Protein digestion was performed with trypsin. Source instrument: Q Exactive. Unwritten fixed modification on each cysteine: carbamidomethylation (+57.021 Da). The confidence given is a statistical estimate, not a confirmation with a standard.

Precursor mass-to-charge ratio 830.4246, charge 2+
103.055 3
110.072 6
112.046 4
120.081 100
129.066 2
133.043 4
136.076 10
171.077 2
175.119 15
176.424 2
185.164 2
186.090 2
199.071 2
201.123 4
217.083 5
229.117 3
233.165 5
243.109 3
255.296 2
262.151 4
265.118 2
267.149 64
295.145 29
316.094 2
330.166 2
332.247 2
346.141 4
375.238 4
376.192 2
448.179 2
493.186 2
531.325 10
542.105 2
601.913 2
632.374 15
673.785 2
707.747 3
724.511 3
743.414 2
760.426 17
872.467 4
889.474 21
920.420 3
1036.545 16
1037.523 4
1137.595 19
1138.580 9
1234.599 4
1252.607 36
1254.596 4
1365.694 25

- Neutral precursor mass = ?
  Result 1658.835 Da; calc: (m/z − 1.00728) × 2.

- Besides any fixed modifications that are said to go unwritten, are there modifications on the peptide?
  No, none to report.

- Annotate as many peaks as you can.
  175.119: y1 +R | 262.151: y2 +S | 375.238: y3 +L | 531.325: y5 +GV | 632.374: y6 +T | 760.426: y7 +Q | 889.474: y8 +E | 1036.545: y9 +F | 1137.595: y10 +T | 1252.607: y11 +D | 1365.694: y12 +I | 295.145: b2 +FF | 743.414: y7-NH3 | 1234.599: y11-H2O | 267.149: a2 | 199.071: internal-DT-H2O | 201.123: internal-LS | 217.083: internal-DT | 229.117: internal-ID | 330.166: internal-IDT | 120.081: F immonium

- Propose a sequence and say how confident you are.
  1. FFIDTFEQTGVLSR, probability 99%

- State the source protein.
  V-type ATP synthase beta chain (atpB, S5ZK73, Treponema pedis), residues 194 to 207.

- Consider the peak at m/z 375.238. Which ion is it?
  m/z 375.238 is identified as y3, representing the last 3 residues (LSR), charge 1+.